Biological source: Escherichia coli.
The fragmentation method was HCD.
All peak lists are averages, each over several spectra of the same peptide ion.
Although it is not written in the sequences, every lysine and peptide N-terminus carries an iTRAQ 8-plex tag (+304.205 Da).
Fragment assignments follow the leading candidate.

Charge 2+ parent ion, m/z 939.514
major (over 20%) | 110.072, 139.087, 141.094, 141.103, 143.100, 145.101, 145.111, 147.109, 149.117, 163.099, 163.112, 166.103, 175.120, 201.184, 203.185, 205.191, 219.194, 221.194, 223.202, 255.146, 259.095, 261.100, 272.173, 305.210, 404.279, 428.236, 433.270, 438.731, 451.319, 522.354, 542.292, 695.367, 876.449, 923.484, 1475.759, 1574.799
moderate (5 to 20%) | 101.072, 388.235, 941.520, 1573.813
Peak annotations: 451.319 (y1), 522.354 (y2), 433.270 (b1), 695.367 (b3), 923.484 (b5), 101.072 (imm(Q)), 305.210 (whole tag)
Call: QFDLDQAFSAK - 0.90
Molecular formula: C71[13C]14H132N20[15N]2O25; Calculated mass: 1877.0144 Da; Explained intensity: 18%; Backbone bonds with an ion: 5 of 10; Protein match: Tail-specific protease (prc, P23865); Taxon: Escherichia coli; Order not shown by the fragments: F2-D3, L4-D5, Q6-S9